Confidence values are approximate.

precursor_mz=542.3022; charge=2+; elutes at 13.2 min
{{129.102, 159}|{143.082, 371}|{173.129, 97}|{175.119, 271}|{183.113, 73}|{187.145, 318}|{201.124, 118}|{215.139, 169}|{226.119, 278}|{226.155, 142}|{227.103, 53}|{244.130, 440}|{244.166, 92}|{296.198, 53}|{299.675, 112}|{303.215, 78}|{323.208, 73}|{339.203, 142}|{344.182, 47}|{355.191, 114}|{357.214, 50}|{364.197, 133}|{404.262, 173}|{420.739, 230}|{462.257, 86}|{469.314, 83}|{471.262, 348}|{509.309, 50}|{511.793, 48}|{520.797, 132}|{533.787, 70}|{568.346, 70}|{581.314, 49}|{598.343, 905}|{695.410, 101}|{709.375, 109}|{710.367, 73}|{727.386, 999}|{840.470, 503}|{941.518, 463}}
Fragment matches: 727.386 is y6+; 598.343 is y5+; 840.470 is y7+; 941.518 is y8+; 244.130 is b2+; 143.082 is b1+; 471.262 is y8++; 187.145 is TL-CO internal; 226.119 is b2-H2O+; 175.119 is y1+; 420.739 is y7++; 404.262 is y3+; 215.139 is TL internal; 339.203 is b3-H2O+; 364.197 is y6++; 355.191 is y6-H2O++; 299.675 is y5++; 709.375 is y6-H2O+; 462.257 is y8-H2O++; 303.215 is y2+; 533.787 is parent-NH3++; 357.214 is b3+; 581.314 is y5-NH3+; 344.182 is TLE internal
Possible peptides:
1. [Carbamyl]-VTLEGHTKR, 99%
Molecular formula: C45H78N16O15 | Mass error: +6.1 ppm | Share of listed intensity explained: 82% | Source protein: Coronin-1A (CORO1A, P31146) | Position in protein: 125-133 | Species: Homo sapiens | Precursor neutral mass: 1082.590 Da

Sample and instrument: This one is from Homo sapiens. Conditions of this sample: clinical group: histologically normal; time: adult; material: natural killer cells; extract: basic reversed-phase peptide fractionation; method: basic reversed-phase fractionation, LTQ Orbitrap Elite; fraction: 18. Note that fragmentation was by HCD.